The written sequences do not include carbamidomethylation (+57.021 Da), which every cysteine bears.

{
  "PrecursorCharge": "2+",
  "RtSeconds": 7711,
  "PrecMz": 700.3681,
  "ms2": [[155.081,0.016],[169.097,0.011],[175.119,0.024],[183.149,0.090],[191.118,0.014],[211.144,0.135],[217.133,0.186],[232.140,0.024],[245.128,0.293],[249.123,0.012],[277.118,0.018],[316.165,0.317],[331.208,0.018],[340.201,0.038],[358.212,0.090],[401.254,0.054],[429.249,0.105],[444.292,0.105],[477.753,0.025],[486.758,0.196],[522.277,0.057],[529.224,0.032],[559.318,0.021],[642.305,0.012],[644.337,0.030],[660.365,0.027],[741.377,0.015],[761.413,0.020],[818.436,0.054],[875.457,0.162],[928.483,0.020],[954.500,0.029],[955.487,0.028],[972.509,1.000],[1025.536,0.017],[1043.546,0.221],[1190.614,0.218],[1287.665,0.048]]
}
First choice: FEMYALAASVIGK (low, 60%)
Neutral mass: 1398.722 Da
Labelled peaks: 249.123 is a2 | 277.118 is b2

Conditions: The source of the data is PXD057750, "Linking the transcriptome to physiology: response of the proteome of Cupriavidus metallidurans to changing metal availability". The sample derives from Cupriavidus metallidurans CH34. Ultrasonication, ultracentrifugation into soluble and membrane fractions, SP3 digestion with trypsin/Lys-C, C18 cleanup; 180 min nanoLC gradient, Orbitrap Exploris 480 with FAIMS, label-free. Conditions of this sample: medium: Tris-buffered mineral salt medium with sodium gluconate. The protease here was trypsin. Spectra were acquired by HCD fragmentation; the instrument was Orbitrap Exploris 480.